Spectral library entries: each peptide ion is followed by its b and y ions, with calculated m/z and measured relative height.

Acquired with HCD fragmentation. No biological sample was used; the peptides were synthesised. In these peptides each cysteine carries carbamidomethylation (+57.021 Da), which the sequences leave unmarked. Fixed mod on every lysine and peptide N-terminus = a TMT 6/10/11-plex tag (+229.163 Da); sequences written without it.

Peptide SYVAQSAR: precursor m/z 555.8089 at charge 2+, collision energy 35
- 175.119 = 999 = y(1)
- 317.202 = 410 = b(1)
- 333.188 = 170 = y(3)
- 480.266 = 350 = b(2)
- 532.284 = 260 = y(5)
- 579.334 = 739 = b(3)
- 631.352 = 170 = y(6)
- 650.371 = 699 = b(4)
- 778.430 = 490 = b(5)
- 794.416 = 320 = y(7)
- 865.462 = 370 = b(6)
- 936.499 = 250 = b(7)

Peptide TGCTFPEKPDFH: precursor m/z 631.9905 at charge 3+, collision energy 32
- 156.077 = 480 = y(1)
- 303.145 = 310 = y(2)
- 331.218 = 20 = b(1)
- 388.239 = 30 = b(2)
- 418.172 = 20 = y(3)
- 436.745 = 70 = y(5)^2+
- 515.225 = 240 = y(4)
- 548.270 = 120 = b(3)
- 549.793 = 240 = y(7)^2+
- 623.327 = 30 = y(8)^2+
- 649.318 = 360 = b(4)
- 690.373 = 599 = b(8)^2+
- 738.900 = 10 = b(9)^2+
- 796.413 = 999 = b(10)^2+
- 869.947 = 230 = b(11)^2+
- 872.483 = 50 = y(5)
- 1001.525 = 30 = y(6)
- 1022.481 = 60 = b(7)
- 1098.578 = 220 = y(7)

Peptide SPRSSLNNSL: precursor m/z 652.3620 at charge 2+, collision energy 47
- 132.102 = 270 = y(1)
- 219.134 = 310 = y(2)
- 317.202 = 999 = b(1)
- 333.177 = 30 = y(3)
- 372.714 = 170 = b(5)^2+
- 429.256 = 60 = b(6)^2+
- 486.277 = 360 = b(7)^2+
- 543.299 = 200 = b(8)^2+
- 570.356 = 40 = b(3)
- 586.815 = 30 = b(9)^2+
- 744.420 = 80 = b(5)
- 857.504 = 60 = b(6)
- 971.547 = 160 = b(7)
- 987.522 = 170 = y(9)

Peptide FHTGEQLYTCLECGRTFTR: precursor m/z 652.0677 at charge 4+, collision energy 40
- 175.119 = 999 = y(1)
- 257.652 = 362 = b(2)^2+
- 276.167 = 77 = y(2)
- 308.176 = 252 = b(3)^2+
- 336.687 = 263 = b(4)^2+
- 377.239 = 593 = b(1)
- 401.208 = 593 = b(5)^2+
- 423.235 = 88 = y(3)
- 449.222 = 241 = y(7)^2+
- 465.238 = 834 = b(6)^2+
- 513.743 = 99 = y(8)^2+
- 514.298 = 714 = b(2)
- 521.780 = 110 = b(7)^2+
- 524.283 = 187 = y(4)
- 570.285 = 132 = y(9)^2+
- 615.345 = 165 = b(3)
- 650.300 = 318 = y(10)^2+
- 672.367 = 230 = b(4)
- 700.824 = 680 = y(11)^2+
- 782.356 = 758 = y(12)^2+
- 801.409 = 560 = b(5)
- 838.898 = 241 = y(13)^2+
- 929.468 = 230 = b(6)
- 995.959 = 88 = y(16)^2+

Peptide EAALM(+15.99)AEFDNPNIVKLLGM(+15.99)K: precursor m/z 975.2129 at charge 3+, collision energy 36
- 359.213 = 649 = b(1)
- 376.276 = 375 = y(1)
- 430.250 = 575 = b(2)
- 501.287 = 999 = b(3)
- 523.311 = 50 = y(2)
- 580.333 = 350 = y(3)
- 582.383 = 75 = y(6)^2+
- 614.371 = 924 = b(4)
- 631.917 = 75 = y(7)^2+
- 688.459 = 50 = y(8)^2+
- 693.417 = 200 = y(4)
- 761.406 = 300 = b(5)
- 794.007 = 375 = y(10)^2+
- 806.501 = 200 = y(5)
- 832.444 = 175 = b(6)
- 851.029 = 350 = y(11)^2+
- 908.542 = 75 = y(12)^2+
- 961.486 = 300 = b(7)
- 982.076 = 50 = y(13)^2+
- 1046.597 = 75 = y(14)^2+
- 1059.569 = 200 = b(15)^2+
- 1082.116 = 75 = y(15)^2+
- 1108.555 = 100 = b(8)
- 1116.111 = 150 = b(16)^2+
- 1163.759 = 150 = y(6)
- 1172.653 = 75 = b(17)^2+
- 1223.582 = 300 = b(9)
- 1262.827 = 125 = y(7)
- 1337.625 = 250 = b(10)
- 1489.954 = 25 = y(9)
- 1548.720 = 25 = b(12)
- 1587.007 = 50 = y(10)
- 1760.873 = 25 = b(14)

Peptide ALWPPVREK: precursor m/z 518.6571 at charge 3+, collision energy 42
- 301.207 = 539 = b(1)
- 331.213 = 20 = y(3)^2+
- 376.276 = 220 = y(1)
- 414.291 = 999 = b(2)
- 429.274 = 40 = y(5)^2+
- 477.800 = 380 = y(6)^2+
- 505.318 = 200 = y(2)
- 525.327 = 40 = b(7)^2+
- 570.840 = 100 = y(7)^2+
- 589.848 = 10 = b(8)^2+
- 600.371 = 749 = b(3)
- 627.382 = 90 = y(8)^2+
- 661.419 = 20 = y(3)
- 697.423 = 20 = b(4)
- 857.541 = 80 = y(5)
- 954.593 = 270 = y(6)
- 1140.673 = 20 = y(7)

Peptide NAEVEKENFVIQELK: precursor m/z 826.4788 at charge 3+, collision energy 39
- 344.213 = 649 = b(1)
- 376.276 = 999 = y(1)
- 415.250 = 340 = b(2)
- 489.360 = 529 = y(2)
- 544.293 = 949 = b(3)
- 565.335 = 160 = b(6)^2+
- 618.402 = 300 = y(3)
- 629.856 = 180 = b(7)^2+
- 643.361 = 370 = b(4)
- 686.877 = 629 = b(8)^2+
- 760.411 = 390 = b(9)^2+
- 772.404 = 410 = b(5)
- 809.946 = 180 = b(10)^2+
- 859.545 = 270 = y(5)
- 866.488 = 70 = b(11)^2+
- 930.517 = 60 = b(12)^2+
- 958.613 = 90 = y(6)
- 1129.662 = 40 = b(6)
- 1258.704 = 40 = b(7)
- 1372.747 = 90 = b(8)
- 1519.816 = 20 = b(9)

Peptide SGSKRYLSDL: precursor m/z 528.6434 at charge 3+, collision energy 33
- 247.129 = 999 = y(2)
- 317.202 = 500 = b(1)
- 334.161 = 250 = y(3)
- 374.224 = 500 = b(2)
- 409.760 = 749 = b(4)^2+
- 487.811 = 500 = b(5)^2+
- 634.364 = 500 = y(9)^2+
- 726.914 = 250 = b(9)^2+